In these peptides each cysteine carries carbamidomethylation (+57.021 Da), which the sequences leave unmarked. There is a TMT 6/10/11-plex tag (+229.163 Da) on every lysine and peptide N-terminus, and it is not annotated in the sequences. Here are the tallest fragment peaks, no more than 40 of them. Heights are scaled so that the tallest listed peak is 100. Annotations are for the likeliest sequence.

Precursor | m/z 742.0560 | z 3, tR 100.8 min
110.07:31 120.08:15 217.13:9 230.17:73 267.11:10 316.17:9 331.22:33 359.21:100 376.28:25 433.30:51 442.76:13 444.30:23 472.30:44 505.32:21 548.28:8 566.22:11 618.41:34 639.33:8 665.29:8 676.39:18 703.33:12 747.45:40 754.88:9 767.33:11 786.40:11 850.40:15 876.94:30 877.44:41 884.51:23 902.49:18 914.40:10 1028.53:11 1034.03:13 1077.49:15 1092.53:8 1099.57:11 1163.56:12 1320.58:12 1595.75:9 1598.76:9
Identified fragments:
  376.28 y1 +K
  505.32 y2 +E
  618.41 y3 +L
  747.45 y4 +E
  884.51 y5 +H
  442.76 y5^2
  767.33 b4
  914.40 b5 +F
  703.33 b4-CH4SO
  850.40 b5-CH4SO
  1092.53 b7-CH4SO
  1163.56 b8-CH4SO
  110.07 H immonium
  120.08 F immonium
  230.17 cleaved tag
Proposed sequence: M(+15.99)NM(+15.99)EFIEALHELEK - 0.99
Mods: oxidation on M1 and oxidation on M3 | Elemental formula: C92[13C]8H160N20[15N]2O30S2 | Calculated mass: 2223.1321 Da | Matched intensity: 40% | Bond coverage: 7 of 13 | Measured neutral mass: 2223.146 Da | Order not fixed by the main ion series: M1-E4, I6-L9

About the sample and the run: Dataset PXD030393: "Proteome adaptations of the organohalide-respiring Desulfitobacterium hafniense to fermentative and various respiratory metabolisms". The sample material stems from Desulfitobacterium hafniense DCB-2. Sample details: strain: DCB-2; material: cells; extract: OFF-Gel peptide fraction; fraction: 01. Peptides were generated by digestion with trypsin. These are HCD spectra acquired on Orbitrap Fusion Lumos.